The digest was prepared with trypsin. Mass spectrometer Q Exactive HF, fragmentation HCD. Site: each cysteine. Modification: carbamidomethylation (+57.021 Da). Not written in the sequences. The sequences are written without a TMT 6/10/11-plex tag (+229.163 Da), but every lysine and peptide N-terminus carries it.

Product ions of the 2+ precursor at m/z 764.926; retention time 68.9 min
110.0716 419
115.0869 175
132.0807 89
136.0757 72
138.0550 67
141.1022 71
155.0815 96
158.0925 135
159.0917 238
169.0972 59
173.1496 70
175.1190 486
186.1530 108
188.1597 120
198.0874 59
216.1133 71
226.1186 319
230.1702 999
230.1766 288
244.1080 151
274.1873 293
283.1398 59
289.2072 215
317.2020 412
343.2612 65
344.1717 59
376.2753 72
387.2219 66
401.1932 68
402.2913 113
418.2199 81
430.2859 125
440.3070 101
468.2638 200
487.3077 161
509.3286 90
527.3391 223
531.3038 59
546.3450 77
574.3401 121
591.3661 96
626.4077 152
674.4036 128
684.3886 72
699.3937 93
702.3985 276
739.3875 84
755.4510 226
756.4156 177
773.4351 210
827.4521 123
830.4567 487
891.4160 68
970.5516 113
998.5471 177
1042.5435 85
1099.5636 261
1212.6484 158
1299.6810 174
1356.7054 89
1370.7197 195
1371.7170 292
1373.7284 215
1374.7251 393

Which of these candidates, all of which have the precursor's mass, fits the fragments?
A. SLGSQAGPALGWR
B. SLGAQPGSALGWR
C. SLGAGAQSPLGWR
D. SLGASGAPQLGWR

A. The matched b and y ions number 17 for A, 10 for B, 10 for C and 14 for D.

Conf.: 99%
Annotated peaks: 141.1022 = PA-CO internal, 155.0815 = GP internal, 158.0925 = y1-NH3, 159.0917 = imm(W), 169.0972 = PA internal, 175.1190 = y1, 216.1133 = GW-CO internal, 226.1186 = AGP internal, 230.1702 = whole tag, 244.1080 = GW internal, 289.2072 = a1, 317.2020 = b1, 344.1717 = y2-NH3, 401.1932 = y3-NH3, 402.2913 = a2, 418.2199 = y3, 430.2859 = b2, 487.3077 = b3, 531.3038 = y4, 546.3450 = a4, 574.3401 = b4, 674.4036 = a5, 684.3886 = b5-H2O, 699.3937 = y6, 702.3985 = b5, 739.3875 = y7-NH3, 756.4156 = y7, 773.4351 = b6, 827.4521 = y8, 830.4567 = b7, 970.5516 = a9, 998.5471 = b9, 1042.5435 = y10, 1099.5636 = y11, 1212.6484 = y12